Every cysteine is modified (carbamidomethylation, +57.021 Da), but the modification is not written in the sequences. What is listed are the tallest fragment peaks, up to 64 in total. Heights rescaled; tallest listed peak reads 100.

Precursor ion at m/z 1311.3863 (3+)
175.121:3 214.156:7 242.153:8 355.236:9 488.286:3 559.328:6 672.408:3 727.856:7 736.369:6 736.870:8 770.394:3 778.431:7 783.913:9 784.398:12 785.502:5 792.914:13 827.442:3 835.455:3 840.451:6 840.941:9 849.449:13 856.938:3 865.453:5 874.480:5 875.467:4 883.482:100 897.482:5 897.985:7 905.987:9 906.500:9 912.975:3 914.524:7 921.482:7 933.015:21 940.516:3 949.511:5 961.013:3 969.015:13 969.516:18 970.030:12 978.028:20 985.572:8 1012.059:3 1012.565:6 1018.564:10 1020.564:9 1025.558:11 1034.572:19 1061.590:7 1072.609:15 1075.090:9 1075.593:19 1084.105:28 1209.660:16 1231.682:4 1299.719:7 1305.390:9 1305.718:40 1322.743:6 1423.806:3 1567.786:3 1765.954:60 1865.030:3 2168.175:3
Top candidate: QLLQSAHKESSFDIILSGLVPGSTTLHSAEILAEIAR
Assignment confidence: 99%
Other possibilities: none close
PTMs: none; Formula: C174H287N47O56; Precursor error: +8.0 ppm; Share of listed intensity explained: 86%; Bonds covered: 22 of 36; Taxon: Homo sapiens; Neutral mass: 3931.137 Da
Fragment assignments: y1 at 175.12, y4 at 488.29, y5 at 559.33, y6 at 672.41, y7 at 785.50, y8 at 914.52, y9 at 985.57, y10 at 1072.61, y11 at 1209.66, y12 at 1322.74, y13 at 1423.81, y17 at 1765.95, y17 2+ at 883.48, y18 at 1865.03, y18 2+ at 933.02, y21 2+ at 1061.59, b2 at 242.15, b3 at 355.24, b7 at 778.43, b13 2+ at 736.37, b14 2+ at 792.91, b15 2+ at 849.45, b16 2+ at 905.99, b17 2+ at 949.51, b18 2+ at 978.03, b19 2+ at 1034.57, b20 2+ at 1084.11, b25 2+ at 1305.72, y17-H2O 2+ at 874.48, b13-NH3 2+ at 727.86, b14-NH3 at 1567.79, b14-H2O 2+ at 783.91, b14-NH3 2+ at 784.40, b15-H2O 2+ at 840.45, b15-NH3 2+ at 840.94, b16-NH3 2+ at 897.48, b17-H2O 2+ at 940.52, b18-H2O 2+ at 969.02, b18-NH3 2+ at 969.52, b19-H2O 2+ at 1025.56, b20-H2O 2+ at 1075.09, b20-NH3 2+ at 1075.59, a2 at 214.16, parent-H2O 3+ at 1305.39, b13 2+ 13C at 736.87, b16-NH3 2+ 13C at 897.99

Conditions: Taxonomy: Homo sapiens. Digestion was done with trypsin. Fragmentation by HCD.